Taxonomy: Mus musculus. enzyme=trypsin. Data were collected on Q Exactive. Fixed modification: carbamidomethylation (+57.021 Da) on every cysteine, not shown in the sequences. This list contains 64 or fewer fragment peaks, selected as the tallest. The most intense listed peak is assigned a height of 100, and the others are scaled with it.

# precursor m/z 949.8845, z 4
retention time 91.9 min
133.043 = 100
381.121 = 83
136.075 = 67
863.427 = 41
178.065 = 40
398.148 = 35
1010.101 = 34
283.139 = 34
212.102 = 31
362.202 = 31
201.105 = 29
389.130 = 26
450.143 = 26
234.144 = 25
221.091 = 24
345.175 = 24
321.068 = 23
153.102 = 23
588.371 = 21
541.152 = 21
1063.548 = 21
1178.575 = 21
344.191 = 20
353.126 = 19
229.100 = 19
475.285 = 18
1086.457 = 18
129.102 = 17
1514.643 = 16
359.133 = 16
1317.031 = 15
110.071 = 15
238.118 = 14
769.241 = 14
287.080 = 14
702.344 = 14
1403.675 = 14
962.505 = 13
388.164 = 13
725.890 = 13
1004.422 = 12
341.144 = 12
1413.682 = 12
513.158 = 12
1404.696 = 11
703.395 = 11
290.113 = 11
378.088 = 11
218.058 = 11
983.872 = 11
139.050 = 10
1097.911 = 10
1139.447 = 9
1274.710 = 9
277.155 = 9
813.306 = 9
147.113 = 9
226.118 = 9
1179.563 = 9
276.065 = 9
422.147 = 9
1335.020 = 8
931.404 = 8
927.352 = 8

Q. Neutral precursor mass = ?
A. Neutral mass: 3795.509 Da; formula: (m/z − 1.00728) × 4.

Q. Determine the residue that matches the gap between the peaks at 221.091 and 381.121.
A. The separation is 160.030, consistent with cysteine (C) with carbamidomethylation at residue mass 160.031.

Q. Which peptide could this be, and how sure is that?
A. YGCCPMPNAICCSDHLHCCPQDTVCDLIQSK (prob. 0.99)

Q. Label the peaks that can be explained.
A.
* 110.071 = immonium H
* 129.102 = y1-H2O+
* 133.043 = immonium C(cam)
* 136.075 = immonium Y
* 147.113 = y1+
* 201.105 = internal-PM-CO
* 212.102 = internal-PN
* 218.058 = internal-GC
* 221.091 = b2+
* 226.118 = internal-PQ
* 229.100 = internal-PM
* 234.144 = y2+
* 276.065 = internal-CD
* 283.139 = internal-PNA
* 321.068 = internal-CC
* 341.144 = internal-PQD
* 344.191 = y3-H2O+
* 345.175 = y3-NH3+
* 353.126 = a3+
* 362.202 = y3+
* 378.088 = internal-GCC
* 381.121 = b3+
* 389.130 = internal-CPM
* 475.285 = y4+
* 513.158 = a4+
* 541.152 = b4+
* 588.371 = y5+
* 702.344 = y12++
* 703.395 = y6+
* 769.241 = b6+
* 863.427 = y7+
* 962.505 = y8+
* 1010.101 = y25+++
* 1063.548 = y9+
* 1178.575 = y10+
* 1317.031 = y21++
* 1403.675 = y12+
* 1514.643 = y25++

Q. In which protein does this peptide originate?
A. Progranulin (Grn, P28798), residues 228 to 258.

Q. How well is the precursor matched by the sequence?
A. Theoretical m/z = 949.8862, thus error = -1.8 ppm.

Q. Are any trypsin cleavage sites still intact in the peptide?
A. The peptide contains none.

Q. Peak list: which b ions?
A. b2, b3, b4 and b6.